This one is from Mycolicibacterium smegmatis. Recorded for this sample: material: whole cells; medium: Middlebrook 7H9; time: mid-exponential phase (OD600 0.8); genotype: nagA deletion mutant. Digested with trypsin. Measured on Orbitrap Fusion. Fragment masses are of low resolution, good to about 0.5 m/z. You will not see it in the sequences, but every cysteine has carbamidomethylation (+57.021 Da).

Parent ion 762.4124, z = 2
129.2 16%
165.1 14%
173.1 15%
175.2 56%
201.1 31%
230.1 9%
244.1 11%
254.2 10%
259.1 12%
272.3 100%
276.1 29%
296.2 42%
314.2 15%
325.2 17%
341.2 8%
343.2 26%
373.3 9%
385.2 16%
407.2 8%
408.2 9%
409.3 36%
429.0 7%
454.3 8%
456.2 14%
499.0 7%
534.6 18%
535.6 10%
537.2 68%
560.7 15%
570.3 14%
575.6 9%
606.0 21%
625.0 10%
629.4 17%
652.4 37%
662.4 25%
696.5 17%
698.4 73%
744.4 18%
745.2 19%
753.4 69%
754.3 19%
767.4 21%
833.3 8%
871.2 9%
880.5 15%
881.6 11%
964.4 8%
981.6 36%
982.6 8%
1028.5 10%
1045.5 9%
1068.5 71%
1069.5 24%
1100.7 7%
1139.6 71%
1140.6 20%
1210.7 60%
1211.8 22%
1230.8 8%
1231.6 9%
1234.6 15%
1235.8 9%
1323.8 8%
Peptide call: LSIAASTLDDKHPR
Confidence: near certain, 99%
Runners-up: -
Molecular formula: C65H110N20O22
Error: -0.1 ppm
Explained intensity: 65%
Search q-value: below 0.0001
From protein: NADPH-dependent FMN reductase (MSMEI_0987, I7FIU5)
Protein's organism: Mycolicibacterium smegmatis
Precursor neutral mass: 1522.810 Da
Peak identities: 173.1 = a2 | 175.2 = y1 | 201.1 = b2 | 254.2 = y2-H2O | 272.3 = y2 | 296.2 = b3-H2O | 314.2 = b3 | 385.2 = b4 | 409.3 = y3 | 537.2 = y4 | 570.3 = y10²⁺ | 606.0 = y11²⁺ | 652.4 = y5 | 662.4 = y12²⁺ | 753.4 = precursor-H2O²⁺ | 767.4 = y6 | 880.5 = y7 | 981.6 = y8 | 982.6 = y8 M+1 | 1068.5 = y9 | 1069.5 = y9 M+1 | 1139.6 = y10 | 1140.6 = y10 M+1 | 1210.7 = y11 | 1211.8 = y11 M+1 | 1234.6 = b12-H2O | 1235.8 = b12-H2O M+1 | 1323.8 = y12